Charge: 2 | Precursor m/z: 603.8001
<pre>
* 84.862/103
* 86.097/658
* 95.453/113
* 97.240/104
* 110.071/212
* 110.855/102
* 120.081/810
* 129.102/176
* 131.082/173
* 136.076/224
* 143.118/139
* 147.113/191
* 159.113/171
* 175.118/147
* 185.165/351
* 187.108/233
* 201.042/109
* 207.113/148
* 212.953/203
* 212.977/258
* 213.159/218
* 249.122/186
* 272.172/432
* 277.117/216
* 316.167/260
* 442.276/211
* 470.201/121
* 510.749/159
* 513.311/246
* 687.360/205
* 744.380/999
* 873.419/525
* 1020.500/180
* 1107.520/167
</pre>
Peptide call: VSFEGC(pam)AGLPR - confident, 99%
Modifications: propionamide on C6; Monoisotopic mass: 1205.5863 Da; Backbone bonds with an ion: 9 of 10; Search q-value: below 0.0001; Protein match: Cadherin-1 (CDH1, Q6R8F2)
What each peak is: 744.380: y7 | 120.081: F immonium | 86.097: L/I immonium | 873.419: y8 | 272.172: y2 | 316.167: b3-H2O | 513.311: y5 | 187.108: b2 | 277.117: internal-FE | 442.276: y4 | 687.360: y6 | 249.122: internal-FE-CO | 1020.500: y9 | 159.113: a2 | 1107.520: y10 | 510.749: y9 2+ | 175.118: y1

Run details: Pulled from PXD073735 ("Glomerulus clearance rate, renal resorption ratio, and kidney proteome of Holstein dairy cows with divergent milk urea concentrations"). Source species: Bos taurus. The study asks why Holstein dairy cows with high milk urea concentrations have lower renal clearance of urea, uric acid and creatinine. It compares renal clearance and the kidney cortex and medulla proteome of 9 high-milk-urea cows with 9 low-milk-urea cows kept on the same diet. Experimental condition: strain: German Holstein; material: kidney cortex and medulla; medium: total mixed ration, 15% crude protein. The sample was digested using trypsin. MS used: Q Exactive HF.